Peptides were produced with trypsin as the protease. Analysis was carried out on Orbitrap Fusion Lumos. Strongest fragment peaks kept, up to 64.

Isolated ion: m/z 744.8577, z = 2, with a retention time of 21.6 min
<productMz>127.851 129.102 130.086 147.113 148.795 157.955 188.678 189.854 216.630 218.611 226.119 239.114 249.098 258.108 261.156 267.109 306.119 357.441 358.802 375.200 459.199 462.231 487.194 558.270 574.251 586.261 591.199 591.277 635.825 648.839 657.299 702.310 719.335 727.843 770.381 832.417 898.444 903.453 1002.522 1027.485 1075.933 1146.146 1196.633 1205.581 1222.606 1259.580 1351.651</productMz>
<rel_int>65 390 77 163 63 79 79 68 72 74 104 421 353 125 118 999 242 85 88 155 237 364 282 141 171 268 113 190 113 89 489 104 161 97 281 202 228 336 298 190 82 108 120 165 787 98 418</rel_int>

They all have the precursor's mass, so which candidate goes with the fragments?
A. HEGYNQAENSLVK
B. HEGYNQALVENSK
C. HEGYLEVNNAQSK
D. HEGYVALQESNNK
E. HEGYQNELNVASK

Choose D, HEGYVALQESNNK.

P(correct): 99%
Ion assignments:
147.113,y1
261.156,y2
375.200,y3
462.231,y4
591.277,y5
719.335,y6
832.417,y7
903.453,y8
1002.522,y9
1222.606,y11
1351.651,y12
267.109,b2
487.194,b4
586.261,b5
657.299,b6
770.381,b7
898.444,b8
1027.485,b9
129.102,y1-H2O
130.086,y1-NH3
574.251,y5-NH3
702.310,y6-NH3
1205.581,y11-NH3
249.098,b2-H2O
306.119,b3-H2O
239.114,a2
459.199,a4
558.270,a5
258.108,QE internal